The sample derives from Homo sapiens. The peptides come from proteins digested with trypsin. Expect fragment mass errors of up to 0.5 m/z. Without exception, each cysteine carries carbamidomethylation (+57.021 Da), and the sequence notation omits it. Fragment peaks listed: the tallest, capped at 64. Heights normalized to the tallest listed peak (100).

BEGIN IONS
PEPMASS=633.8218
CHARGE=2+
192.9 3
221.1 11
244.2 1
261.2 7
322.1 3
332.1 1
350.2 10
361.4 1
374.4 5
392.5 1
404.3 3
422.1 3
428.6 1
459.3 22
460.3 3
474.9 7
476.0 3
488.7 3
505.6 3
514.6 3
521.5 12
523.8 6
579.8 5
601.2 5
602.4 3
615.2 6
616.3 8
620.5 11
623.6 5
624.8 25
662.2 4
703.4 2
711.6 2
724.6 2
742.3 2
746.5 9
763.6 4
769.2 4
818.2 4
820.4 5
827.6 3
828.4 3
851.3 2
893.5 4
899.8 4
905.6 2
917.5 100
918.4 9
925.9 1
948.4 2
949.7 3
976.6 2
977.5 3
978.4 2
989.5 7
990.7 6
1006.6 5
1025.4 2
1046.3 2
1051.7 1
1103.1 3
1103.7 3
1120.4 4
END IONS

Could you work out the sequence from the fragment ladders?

The precursor appears at m/z 633.8218 with charge 2+; its neutral mass is 1265.629 Da.

y ladder, starting at 19.018 for water plus a proton, read from the C-terminus:
y2 261.2: +242.2 = a gap that may be E + L/I, or K/Q + N (this step gives no order)
y3 374.4: +113.2 = L/I
y4 521.5: +147.1 = F
y5 620.5: +99.0 = V
y? 763.6: +143.1 = a gap (residues unknown)
y? 820.4: +56.8 = G
y? 917.5: +97.1 = P
Last y ion to whole peptide (MH+): 349.1 = a gap that may be W + Y (this step gives no order)

b series, N-terminal residue first, counted from a proton (1.007):
b2 221.1: +220.1 = a gap that may be G + Y (this step gives no order)
b3 350.2: +129.1 = E
b? 893.5: +543.3 = a gap (residues unknown)
b? 1006.6: +113.1 = L/I
Remaining mass between the last b ion and MH+ - H2O: 242.0 = a gap that may be E + L/I, or K/Q + N (this step gives no order)

Combined: <220.1>EPG<143.1>VFL<242.2>. These steps give only the mass of each gap. Leu and Ile weigh the same, so both are written L.

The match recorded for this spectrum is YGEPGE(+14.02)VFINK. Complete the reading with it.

Gap 220.1 -> YG (220.085)
Gap 143.1 -> E(+14.02) (143.058)
Gap 242.2 -> NK (242.138)
Its calculated mass is 1265.629 Da, and the precursor gives 1265.629.

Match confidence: 0.90
Fragment assignments: 221.1 b2, 261.2 y2, 322.1 a3, 350.2 b3, 374.4 y3, 459.3 y8 2+, 521.5 y4, 620.5 y5, 624.8 parent-H2O 2+, 746.5 b7 or y6-NH3, 763.6 y6, 820.4 y7, 893.5 b8, 917.5 y8, 918.4 y8 13C, 1006.6 b9